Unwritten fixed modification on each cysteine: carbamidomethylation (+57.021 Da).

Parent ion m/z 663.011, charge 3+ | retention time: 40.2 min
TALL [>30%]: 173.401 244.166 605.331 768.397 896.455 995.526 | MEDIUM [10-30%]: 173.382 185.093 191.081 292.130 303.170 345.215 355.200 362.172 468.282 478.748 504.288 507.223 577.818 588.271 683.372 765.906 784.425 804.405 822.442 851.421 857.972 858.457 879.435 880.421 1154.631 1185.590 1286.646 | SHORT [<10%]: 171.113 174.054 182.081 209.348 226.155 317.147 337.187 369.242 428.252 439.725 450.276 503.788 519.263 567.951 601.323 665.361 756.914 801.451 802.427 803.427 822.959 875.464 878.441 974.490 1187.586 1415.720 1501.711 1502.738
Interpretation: GLTTLSGATW[Trp->Kynurenin]VQYPYTPK
Assignment confidence: probable, 90%
Intensity explained: 57%
Bond coverage: 9 of 17
Source protein: Lipoprotein LprG (FEAC_11590, A0A0D8FUR9)
Residues: 128-145
Protein's organism: Ferrimicrobium acidiphilum
Observed mass: 1986.011 Da
Residues whose order the peaks leave open: G1-L2, T3-A8, P14-Y15, P17-K18
Matched peaks:
ion	m/z
b(2)	171.11
y(2)-H2O	226.16
y(2)	244.17
int(TW[Trp->Kynurenin])	292.13
y(5)^2+	303.17
int(SGAT)	317.15
y(3)	345.22
b(4)-H2O	355.20
int(PYT)	362.17
y(7)-H2O^2+	439.73
b(5)-H2O	468.28
y(5)	605.33
b(8)-H2O	683.37
y(6)	768.40
b(9)-H2O	784.43
b(9)	802.43
y(7)-H2O	878.44
y(7)-NH3	879.44
y(7)	896.46
b(10)-H2O	974.49
y(8)	995.53
y(9)	1185.59
y(10)	1286.65

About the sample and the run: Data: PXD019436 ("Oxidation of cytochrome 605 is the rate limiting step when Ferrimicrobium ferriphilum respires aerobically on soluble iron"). In terms of species, the sample is from Ferrimicrobium acidiphilum DSM 19497. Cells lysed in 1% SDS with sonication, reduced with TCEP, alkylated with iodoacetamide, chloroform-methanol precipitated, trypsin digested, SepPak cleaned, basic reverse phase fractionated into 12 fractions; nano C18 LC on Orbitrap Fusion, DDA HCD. Sample conditions: run type: fraction series; strain: DSM 19497; material: cells; fraction: basic reverse phase fraction 02. Protein digestion was performed with trypsin. The peptide ions were fragmented by HCD; the mass spectrometer was Orbitrap Fusion.